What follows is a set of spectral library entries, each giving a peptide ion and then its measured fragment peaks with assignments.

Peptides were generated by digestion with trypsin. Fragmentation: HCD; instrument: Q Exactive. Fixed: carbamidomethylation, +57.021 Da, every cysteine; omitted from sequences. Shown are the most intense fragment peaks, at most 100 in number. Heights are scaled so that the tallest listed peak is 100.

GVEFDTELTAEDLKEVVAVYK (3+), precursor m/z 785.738
1464.789, 18 [y13]
1363.741, 12 [y12]
1292.711, 15 [y11]
1163.670, 11 [y10]
1143.624, 11
1142.629, 9
1101.060, 9
1098.583, 10
1056.563, 11
1048.642, 9 [y9]
1035.539, 10 [y18^2+]
975.516, 11
966.537, 10
962.002, 18 [y17^2+]
935.555, 18 [y8]
904.486, 19 [y16^2+]
884.472, 9
854.461, 16 [y15^2+ M+1]
853.966, 11 [y15^2+]
818.474, 9
807.460, 21 [y7]
789.443, 34 [y14^2+]
732.900, 33 [y13^2+]
682.377, 24 [y12^2+]
678.418, 10 [y6]
626.385, 17
586.216, 11
579.351, 11 [y5]
555.386, 13
480.282, 32 [y4]
475.182, 24
466.232, 13
457.172, 21
409.245, 23 [y3]
402.235, 10
399.150, 21
395.195, 10
375.169, 11
374.134, 19
364.149, 11 [int(FDT)]
353.218, 9
346.143, 11
346.122, 17 [int(DTE)]
344.181, 13 [int(TEL)]
339.203, 16
329.181, 13
328.187, 9 [int(EVV)]
328.114, 30 [int(DTE-H2O)]
326.244, 11
326.171, 15 [int(TEL-H2O)]
316.114, 10 [int(AED)]
311.173, 21
310.212, 12
310.176, 100 [y2]
294.146, 11
292.165, 16 [y2-H2O]
286.139, 53 [b3]
284.124, 16
277.118, 10
270.181, 11 [int(VVA)]
263.102, 15
261.160, 12
259.108, 33
258.145, 9 [a3]
249.123, 44
246.181, 12
245.077, 9
243.134, 12
240.134, 17
235.107, 12
233.165, 13
231.113, 47
231.098, 32
229.118, 19
228.134, 41
227.175, 9
226.118, 13
217.082, 20
216.098, 9
215.139, 20
213.160, 34
213.087, 14
203.102, 12
201.123, 26
200.140, 9
199.180, 10
199.071, 22
197.128, 30
189.087, 14
187.144, 10
187.071, 10
185.165, 28
183.149, 9
183.113, 12
175.119, 16
173.128, 12
173.092, 15
171.113, 9
169.133, 10
169.097, 11
Estimated confidence: high, 99%